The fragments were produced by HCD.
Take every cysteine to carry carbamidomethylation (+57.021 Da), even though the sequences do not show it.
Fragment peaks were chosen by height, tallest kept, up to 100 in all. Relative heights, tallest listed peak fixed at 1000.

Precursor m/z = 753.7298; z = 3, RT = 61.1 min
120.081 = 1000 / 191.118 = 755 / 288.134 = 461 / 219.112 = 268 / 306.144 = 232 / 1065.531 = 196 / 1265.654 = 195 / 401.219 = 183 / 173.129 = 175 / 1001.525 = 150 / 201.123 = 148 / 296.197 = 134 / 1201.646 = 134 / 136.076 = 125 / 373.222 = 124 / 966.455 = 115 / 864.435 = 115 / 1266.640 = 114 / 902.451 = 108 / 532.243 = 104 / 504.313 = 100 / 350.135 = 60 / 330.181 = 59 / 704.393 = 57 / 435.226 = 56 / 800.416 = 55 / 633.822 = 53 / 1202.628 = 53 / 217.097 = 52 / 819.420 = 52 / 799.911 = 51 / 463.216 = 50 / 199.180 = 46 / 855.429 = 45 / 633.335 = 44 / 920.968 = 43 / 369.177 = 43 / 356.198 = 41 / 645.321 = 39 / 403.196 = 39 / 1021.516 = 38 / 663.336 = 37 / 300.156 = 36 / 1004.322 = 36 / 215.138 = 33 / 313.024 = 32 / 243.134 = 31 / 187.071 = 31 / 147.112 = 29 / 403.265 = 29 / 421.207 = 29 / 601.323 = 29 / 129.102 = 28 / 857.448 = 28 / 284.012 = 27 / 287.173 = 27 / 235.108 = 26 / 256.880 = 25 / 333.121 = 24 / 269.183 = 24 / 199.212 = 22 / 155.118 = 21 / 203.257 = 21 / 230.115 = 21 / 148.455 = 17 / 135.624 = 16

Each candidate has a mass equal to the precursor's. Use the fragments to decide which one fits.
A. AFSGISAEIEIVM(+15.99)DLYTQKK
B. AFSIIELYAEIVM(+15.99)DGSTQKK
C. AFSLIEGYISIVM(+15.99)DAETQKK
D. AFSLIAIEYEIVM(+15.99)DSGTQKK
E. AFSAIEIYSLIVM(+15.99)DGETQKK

Answer: C (AFSLIEGYISIVM(+15.99)DAETQKK).

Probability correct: 90%
Assigned peaks:
imm F 120.081
y1-18 129.102
imm Y 136.076
y1 147.112
int SL-28 173.129
int EG 187.071
a2 191.118
int SL 201.123
int IE-28 215.138
int FS-18 217.097
b2 219.112
int TQ 230.115
int FS 235.108
int IE 243.134
b3-18 288.134
int IEG 300.156
b3 306.144
int EGY 350.135
b4-18 401.219
y3 403.265
int GYIS 421.207
int IEGY 463.216
y4 504.313
y6 704.393
y14(2+) 799.911
y14(2+) isotope 800.416
y7 819.420
y15-18(2+) 855.429
y15(2+) 864.435
y8-64 902.451
y16(2+) 920.968
y8 966.455
y9-64 1001.525
y9 1065.531
y11-64 1201.646
y11 1265.654